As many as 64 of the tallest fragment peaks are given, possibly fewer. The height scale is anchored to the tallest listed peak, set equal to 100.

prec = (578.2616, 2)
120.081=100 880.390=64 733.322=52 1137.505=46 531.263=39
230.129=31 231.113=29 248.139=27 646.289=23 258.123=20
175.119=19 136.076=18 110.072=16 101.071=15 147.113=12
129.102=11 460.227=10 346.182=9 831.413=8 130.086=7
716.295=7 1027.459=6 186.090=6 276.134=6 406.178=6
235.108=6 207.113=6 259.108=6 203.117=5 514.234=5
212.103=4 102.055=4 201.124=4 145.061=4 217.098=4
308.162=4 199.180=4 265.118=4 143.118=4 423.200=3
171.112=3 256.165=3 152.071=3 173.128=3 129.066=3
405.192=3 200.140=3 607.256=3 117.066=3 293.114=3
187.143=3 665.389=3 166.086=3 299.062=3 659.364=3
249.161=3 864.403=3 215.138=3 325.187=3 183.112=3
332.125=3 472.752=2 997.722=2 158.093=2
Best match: QFFSDANGNR
Certainty: very strong, 99%
Modifications: none; Theoretical neutral mass: 1154.5105 Da; Error: -1.6 ppm; Explained intensity: 61%; Bond coverage: 8 of 9; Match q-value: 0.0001; Species: Danio rerio; Residues whose order the peaks leave open: G8-N9
Interpreted peaks: [(101.071, "a1"), (120.081, "F immonium"), (158.093, "y1-NH3"), (175.119, "y1"), (207.113, "int(FS-CO)"), (217.098, "int(FS-H2O)"), (235.108, "int(FS)"), (248.139, "a2"), (258.123, "b2-H2O"), (259.108, "b2-NH3"), (276.134, "b2"), (346.182, "y3"), (405.192, "b3-H2O"), (406.178, "b3-NH3"), (423.200, "b3"), (460.227, "y4"), (514.234, "y9 2+"), (531.263, "y5"), (607.256, "b5-H2O"), (646.289, "y6"), (716.295, "y7-NH3"), (733.322, "y7"), (880.390, "y8"), (1027.459, "y9")]

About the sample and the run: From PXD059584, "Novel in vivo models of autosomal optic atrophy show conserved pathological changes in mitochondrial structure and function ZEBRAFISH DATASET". Organism(s): Danio rerio. Experimental condition: material: larval heads. Digest: trypsin. Acquisition was done on Q Exactive. Multiply charged fragments may be listed at their singly charged m/z, since the data were charge-deconvoluted.